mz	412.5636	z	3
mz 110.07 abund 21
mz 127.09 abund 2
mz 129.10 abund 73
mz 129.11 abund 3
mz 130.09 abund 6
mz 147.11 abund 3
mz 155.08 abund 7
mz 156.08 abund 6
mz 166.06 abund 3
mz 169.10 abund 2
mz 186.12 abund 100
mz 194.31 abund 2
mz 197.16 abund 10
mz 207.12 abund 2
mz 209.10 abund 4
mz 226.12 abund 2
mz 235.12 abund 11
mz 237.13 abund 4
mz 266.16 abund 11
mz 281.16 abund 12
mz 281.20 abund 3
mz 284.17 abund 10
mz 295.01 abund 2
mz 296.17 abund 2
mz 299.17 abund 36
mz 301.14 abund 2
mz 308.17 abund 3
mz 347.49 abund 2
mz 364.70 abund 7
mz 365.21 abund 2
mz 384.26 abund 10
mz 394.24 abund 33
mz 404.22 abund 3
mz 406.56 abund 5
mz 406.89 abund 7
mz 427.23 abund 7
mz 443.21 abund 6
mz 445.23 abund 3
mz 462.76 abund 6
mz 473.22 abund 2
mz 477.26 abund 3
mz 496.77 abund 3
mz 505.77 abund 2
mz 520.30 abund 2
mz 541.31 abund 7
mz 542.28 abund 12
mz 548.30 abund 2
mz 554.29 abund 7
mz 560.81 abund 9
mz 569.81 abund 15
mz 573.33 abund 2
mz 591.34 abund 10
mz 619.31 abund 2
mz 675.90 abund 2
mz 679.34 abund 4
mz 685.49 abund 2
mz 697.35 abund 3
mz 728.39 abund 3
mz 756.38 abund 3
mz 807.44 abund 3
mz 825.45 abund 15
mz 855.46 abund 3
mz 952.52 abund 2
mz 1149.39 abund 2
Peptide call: PGAGKPHAHVHK [99%]
PTMs: none
Molecular formula: C55H86N20O13
Theoretical neutral mass: 1234.6683 Da
Precursor error: +0.5 ppm
Matched intensity: 44%
Protein: Inositol polyphosphate-5-phosphatase A (INPP5A, Q14642)
Species: Homo sapiens
Neutral mass: 1234.669 Da
Order not fixed by the main ion series: G4-K5
Ion assignments:
110.07  imm H
127.09  a2
129.10  y1-H2O
130.09  y1-NH3
147.11  y1
155.08  b2
226.12  b3
266.16  y2-H2O
284.17  y2
296.17  y5^2
308.17  internal AHV
364.70  y6^2
406.56  parent-H2O^3
406.89  parent-NH3^3
427.23  b9^2
443.21  internal PHAH
445.23  internal HAHV
520.30  y4
541.31  y10^2
542.28  internal PHAHV
569.81  y11^2
591.34  y5
679.34  internal PHAHVH
728.39  y6
825.45  y7
952.52  b10

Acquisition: This sample is of Homo sapiens origin. Note that fragmentation was by HCD.